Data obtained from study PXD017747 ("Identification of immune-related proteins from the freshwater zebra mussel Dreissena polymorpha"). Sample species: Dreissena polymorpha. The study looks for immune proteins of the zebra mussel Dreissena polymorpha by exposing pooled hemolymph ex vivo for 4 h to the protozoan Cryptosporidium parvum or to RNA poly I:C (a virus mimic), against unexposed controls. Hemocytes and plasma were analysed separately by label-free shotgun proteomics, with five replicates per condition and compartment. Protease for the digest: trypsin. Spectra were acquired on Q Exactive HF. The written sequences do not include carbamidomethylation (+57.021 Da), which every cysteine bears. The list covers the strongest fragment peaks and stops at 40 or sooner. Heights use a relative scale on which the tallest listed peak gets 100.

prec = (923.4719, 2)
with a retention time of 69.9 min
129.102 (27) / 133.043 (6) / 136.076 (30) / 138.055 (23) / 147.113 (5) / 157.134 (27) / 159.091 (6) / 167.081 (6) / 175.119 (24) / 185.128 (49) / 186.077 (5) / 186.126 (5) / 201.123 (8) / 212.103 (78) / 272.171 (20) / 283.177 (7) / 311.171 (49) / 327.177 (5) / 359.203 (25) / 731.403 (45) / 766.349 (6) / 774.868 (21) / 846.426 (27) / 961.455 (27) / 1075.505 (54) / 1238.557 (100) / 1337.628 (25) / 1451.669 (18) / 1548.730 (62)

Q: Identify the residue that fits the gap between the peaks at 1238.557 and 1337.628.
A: Measured gap 99.071 versus residue mass 99.068: a match to valine (V).

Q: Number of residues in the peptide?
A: Its length is 17 residues.

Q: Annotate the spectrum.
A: 175.119 y1 +R | 272.171 y2 +P | 359.203 y3 +S | 731.403 y7 | 846.426 y8 +D | 961.455 y9 +D | 1075.505 y10 +N | 1238.557 y11 +Y | 1337.628 y12 +V | 1451.669 y13 +N | 1548.730 y14 +P | 774.868 y14²⁺ | 185.128 b2 +AL | 766.349 y14-NH3²⁺ | 157.134 a2 | 201.123 internal LS | 212.103 internal PN | 311.171 internal PNV | 136.076 imm. Y

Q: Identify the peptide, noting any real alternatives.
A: ALLPNVYNDDGTTLSPR
Reliability: 99%

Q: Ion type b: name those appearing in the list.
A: b2.

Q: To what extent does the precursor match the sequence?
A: The expected m/z is 923.4707, making the error +1.3 ppm.

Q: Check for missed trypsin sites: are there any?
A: Missed sites: 0.